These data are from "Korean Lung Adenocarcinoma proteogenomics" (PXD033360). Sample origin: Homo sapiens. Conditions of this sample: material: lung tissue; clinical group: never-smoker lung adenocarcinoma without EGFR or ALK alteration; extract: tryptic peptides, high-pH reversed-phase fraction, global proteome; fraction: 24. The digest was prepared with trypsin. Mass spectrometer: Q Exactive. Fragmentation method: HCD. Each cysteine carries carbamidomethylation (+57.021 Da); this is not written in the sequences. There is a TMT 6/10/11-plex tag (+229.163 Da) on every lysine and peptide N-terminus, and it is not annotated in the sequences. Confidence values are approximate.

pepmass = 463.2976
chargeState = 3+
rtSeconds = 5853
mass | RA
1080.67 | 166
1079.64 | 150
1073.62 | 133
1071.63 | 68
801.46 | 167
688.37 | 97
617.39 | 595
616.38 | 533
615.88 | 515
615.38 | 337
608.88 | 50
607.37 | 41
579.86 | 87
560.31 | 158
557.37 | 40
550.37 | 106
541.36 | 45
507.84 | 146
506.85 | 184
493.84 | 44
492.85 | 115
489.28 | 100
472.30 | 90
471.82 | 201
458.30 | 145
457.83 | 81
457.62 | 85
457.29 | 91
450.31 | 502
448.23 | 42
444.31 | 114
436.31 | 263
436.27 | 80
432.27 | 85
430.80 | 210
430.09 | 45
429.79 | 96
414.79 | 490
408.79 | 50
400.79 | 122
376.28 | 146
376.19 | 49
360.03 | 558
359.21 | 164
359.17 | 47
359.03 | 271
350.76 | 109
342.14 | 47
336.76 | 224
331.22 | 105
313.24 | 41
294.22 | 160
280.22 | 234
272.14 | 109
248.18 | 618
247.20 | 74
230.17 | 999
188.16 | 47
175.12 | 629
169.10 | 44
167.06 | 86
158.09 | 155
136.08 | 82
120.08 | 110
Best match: KLQALSNR (0.99)
Modified residues: only the fixed ones
Molecular formula: C55[13C]8H112N16[15N]2O16
Precursor mass error: -0.2 ppm
Bonds covered: 7 of 7
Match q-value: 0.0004
Observed mass: 1386.871 Da
Order not fixed by the main ion series: none
Identified fragments: y1-NH3+ = 158.09; y1+ = 175.12; intact tag = 230.17; y2-NH3+ = 272.14; b1++ = 294.22; b2++ = 350.76; y3-NH3+ = 359.17; y3+ = 376.19; b3++ = 414.79; b4++ = 450.31; p-H2O+++ = 457.29; p-NH3+++ = 457.62; y4+ = 489.28; b5++ = 506.85; b6-H2O++ = 541.36; b6++ = 550.37; y5+ = 560.31; y6+ = 688.37; y7+ = 801.46